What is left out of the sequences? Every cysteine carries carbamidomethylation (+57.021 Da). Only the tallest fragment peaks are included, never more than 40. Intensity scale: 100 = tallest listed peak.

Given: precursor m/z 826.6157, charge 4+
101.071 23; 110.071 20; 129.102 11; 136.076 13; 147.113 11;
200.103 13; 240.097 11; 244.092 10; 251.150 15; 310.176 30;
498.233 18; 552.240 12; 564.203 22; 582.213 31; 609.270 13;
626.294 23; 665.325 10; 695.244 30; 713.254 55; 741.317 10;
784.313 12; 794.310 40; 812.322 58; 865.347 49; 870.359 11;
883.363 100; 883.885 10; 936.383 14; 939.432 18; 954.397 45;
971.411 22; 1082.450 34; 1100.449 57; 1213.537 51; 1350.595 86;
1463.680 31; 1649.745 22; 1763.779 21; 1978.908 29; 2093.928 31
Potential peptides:
1. EDAEHMVAAQQDTLDADIHIETEDQGMYK (confidence 99%)
Modifications: none | Intensity explained: 93% | Backbone bonds with an ion: 21 of 28 | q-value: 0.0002
Peak identities:
b8 883.363
y11 1350.595
b7 812.322
y9 1100.449
b6 713.254
y10 1213.537
b8-18 865.347
b9 954.397
b7-18 794.310
b10 1082.450
y12 1463.680
y18 2093.928
b5 582.213
y2 310.176
b6-18 695.244
y17 1978.908
Q immonium 101.071
y5 626.294
y8 971.411
b5-18 564.203
y14 1649.745
H immonium 110.071
y4 498.233
y16(2+) 939.432
internal IH 251.150
b9-18 936.383
internal AQ 200.103
Y immonium 136.076
y5-17 609.270
y7 870.359
y1-18 129.102
y1 147.113
internal QD 244.092
y6 741.317

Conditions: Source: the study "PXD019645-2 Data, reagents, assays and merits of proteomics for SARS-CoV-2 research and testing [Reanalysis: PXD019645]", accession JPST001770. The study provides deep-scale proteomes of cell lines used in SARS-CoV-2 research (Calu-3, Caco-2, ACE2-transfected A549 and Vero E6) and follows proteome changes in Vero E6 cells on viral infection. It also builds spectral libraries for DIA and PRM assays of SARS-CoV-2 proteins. Proteins were cut into peptides with trypsin. Measurements were performed with Orbitrap Fusion Lumos as the instrument.